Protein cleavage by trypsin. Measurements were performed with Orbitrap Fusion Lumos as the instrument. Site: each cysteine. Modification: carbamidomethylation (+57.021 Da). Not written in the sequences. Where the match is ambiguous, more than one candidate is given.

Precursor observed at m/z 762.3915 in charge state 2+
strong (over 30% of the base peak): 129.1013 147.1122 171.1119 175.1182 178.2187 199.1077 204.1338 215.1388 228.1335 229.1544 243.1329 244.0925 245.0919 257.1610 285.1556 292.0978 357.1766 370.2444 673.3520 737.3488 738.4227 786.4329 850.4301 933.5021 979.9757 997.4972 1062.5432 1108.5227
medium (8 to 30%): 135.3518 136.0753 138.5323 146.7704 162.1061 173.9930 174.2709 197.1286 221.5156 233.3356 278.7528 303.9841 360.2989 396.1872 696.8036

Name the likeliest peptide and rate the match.
LGGGLEFISGM(ox)LEGK
Estimated probability: 0.99
Other possibilities: nothing close

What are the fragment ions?
147.11,y1+
204.13,y2+
737.35,y7+
850.43,y8+
997.50,y9+
171.11,b2+
228.13,b3+
285.16,b4+
129.10,y1-H2O+
673.35,y7-CH4SO+
786.43,y8-CH4SO+
933.50,y9-CH4SO+
1062.54,y10-CH4SO+
1108.52,y10-H2O+
257.16,a4+
292.10,int(SGM(ox))
357.18,int(GGLE)

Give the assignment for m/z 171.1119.
The peak at m/z 171.1119 comes from b2+, that is, the first 2 residues (LG), charge 1+.

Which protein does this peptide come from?
DoxX family protein (Fjoh_3963, A5FCV2), residues 9 to 23.

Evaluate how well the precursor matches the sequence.
theoretical_mz=762.3923; error=-1.1 ppm.